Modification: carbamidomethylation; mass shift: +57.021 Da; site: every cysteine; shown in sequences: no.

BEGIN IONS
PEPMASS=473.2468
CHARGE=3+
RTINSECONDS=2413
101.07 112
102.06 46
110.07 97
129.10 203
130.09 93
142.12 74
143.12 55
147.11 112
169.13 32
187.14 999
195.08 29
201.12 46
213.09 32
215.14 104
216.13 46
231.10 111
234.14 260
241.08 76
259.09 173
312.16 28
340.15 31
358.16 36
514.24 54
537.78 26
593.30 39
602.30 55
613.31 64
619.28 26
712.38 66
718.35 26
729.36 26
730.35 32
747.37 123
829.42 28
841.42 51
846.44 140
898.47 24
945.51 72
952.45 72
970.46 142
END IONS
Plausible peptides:
1. TIEEVVGRANDSK | 0.99
Modified residues: none | Elemental formula: C58H100N18O23 | Calculated mass: 1416.7209 Da | Precursor error: -1.6 ppm | Observed mass: 1416.719 Da
Peak annotations: 147.11 = y1+ +K | 234.14 = y2+ +S | 747.37 = y7+ | 846.44 = y8+ +V | 945.51 = y9+ +V | 537.78 = y10++ +E | 602.30 = y11++ +E | 215.14 = b2+ +TI | 129.10 = y1-H2O+ | 130.09 = y1-NH3+ | 216.13 = y2-H2O+ | 729.36 = y7-H2O+ | 730.35 = y7-NH3+ | 829.42 = y8-NH3+ | 593.30 = y11-H2O++ | 187.14 = a2+ | 231.10 = int(EE-CO) | 241.08 = int(EE-H2O) | 259.09 = int(EE) | 340.15 = int(EEV-H2O) | 358.16 = int(EEV) | 102.06 = imm(E)

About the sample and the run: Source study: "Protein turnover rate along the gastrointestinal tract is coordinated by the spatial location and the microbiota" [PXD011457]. Sample source (organism): Mus musculus. Experimental condition: fraction: SAX fraction pH 11. Proteins were proteolysed with trypsin. The data were collected using HCD fragmentation.